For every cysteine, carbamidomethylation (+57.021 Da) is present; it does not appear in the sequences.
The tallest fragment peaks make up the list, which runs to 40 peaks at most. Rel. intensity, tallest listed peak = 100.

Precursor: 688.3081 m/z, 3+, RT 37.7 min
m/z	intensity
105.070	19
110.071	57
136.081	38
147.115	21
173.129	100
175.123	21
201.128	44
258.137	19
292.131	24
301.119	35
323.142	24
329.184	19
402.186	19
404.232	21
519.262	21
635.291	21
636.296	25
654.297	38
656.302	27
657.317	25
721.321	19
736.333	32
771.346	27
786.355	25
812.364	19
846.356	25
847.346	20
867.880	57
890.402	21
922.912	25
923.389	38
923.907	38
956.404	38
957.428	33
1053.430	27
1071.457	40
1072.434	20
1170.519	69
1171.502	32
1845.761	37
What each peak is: 110.07 imm. H, 173.13 a2, 175.12 y1, 201.13 b2, 292.13 internal QY, 301.12 internal DAN, 329.18 b3, 404.23 y3, 519.26 y4, 654.30 y11^2, 656.30 y5, 771.35 y6, 786.36 y13^2, 867.88 y14^2, 922.91 y15-H2O^2, 923.39 y15-NH3^2, 956.40 y8, 1053.43 y9-H2O, 1071.46 y9, 1170.52 y10, 1845.76 y15-NH3
Proposed peptide: SIQYTYHVDANDHDQTR (prob. 99%)
PTMs: none | Cleavages seen: 12 of 16 | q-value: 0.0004 | Observed mass: 2061.902 Da

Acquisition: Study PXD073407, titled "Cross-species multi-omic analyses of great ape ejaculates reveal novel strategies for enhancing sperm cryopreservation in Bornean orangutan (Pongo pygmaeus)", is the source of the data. The study covers Pan troglodytes and Pongo pygmaeus. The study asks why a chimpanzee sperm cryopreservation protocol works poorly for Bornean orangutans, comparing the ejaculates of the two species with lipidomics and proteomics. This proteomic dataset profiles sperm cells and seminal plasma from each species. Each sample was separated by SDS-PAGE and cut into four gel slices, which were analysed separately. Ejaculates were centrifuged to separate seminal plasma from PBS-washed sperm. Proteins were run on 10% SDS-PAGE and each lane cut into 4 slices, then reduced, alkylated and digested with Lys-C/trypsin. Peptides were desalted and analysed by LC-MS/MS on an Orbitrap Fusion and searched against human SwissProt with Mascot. The sample was digested using trypsin. Recorded on Orbitrap Fusion.